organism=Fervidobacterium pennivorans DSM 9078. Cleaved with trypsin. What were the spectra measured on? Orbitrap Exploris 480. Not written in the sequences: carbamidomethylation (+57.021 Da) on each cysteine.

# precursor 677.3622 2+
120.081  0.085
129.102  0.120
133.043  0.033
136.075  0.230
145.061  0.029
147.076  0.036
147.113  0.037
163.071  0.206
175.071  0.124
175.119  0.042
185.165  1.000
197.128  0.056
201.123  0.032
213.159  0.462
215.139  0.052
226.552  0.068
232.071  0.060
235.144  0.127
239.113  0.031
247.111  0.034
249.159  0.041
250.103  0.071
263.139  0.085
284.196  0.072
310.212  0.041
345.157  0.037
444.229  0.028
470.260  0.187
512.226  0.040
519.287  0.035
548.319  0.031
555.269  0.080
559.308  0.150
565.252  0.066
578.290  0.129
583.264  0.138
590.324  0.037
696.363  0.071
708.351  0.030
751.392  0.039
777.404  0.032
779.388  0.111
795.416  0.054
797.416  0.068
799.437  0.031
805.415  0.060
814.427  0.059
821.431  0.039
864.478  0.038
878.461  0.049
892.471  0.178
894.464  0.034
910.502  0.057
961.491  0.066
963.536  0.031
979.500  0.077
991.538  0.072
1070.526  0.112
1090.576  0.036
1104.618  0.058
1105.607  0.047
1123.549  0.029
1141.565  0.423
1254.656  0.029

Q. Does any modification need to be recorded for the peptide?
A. None to report.

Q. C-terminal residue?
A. Glycine (G)

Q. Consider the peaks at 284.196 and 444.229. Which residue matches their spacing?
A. Spacing 160.033 -> cysteine (C) with carbamidomethylation, residue mass 160.031.

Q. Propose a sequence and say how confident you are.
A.
1) VIACITHPVLSSG 99%

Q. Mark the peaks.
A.
y2: 163.071
y3: 250.103
y6: 559.308
y7: 696.363
y8: 797.416
y9: 910.502
y10: 1070.526
y11: 1141.565
y12: 1254.656
b2: 213.159
b3: 284.196
b4: 444.229
b7: 795.416
b8: 892.471
b9: 991.538
b10: 1104.618
y2-H2O: 145.061
y11-H2O: 1123.549
b7-H2O: 777.404
a2: 185.165
a8: 864.478
a9: 963.536
int. SS-CO: 147.076
int. SS: 175.071
int. PV: 197.128
int. LS: 201.123
int. IT: 215.139
int. TH: 239.113
int. PVL: 310.212
int. IAC: 345.157
int. CITH: 512.226
imm C(cam): 133.043

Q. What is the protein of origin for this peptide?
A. Ribose-phosphate pyrophosphokinase (prs, H9UBV1), residues 248 to 260.

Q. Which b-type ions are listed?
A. b2, b3, b4, b7, b8, b9 and b10.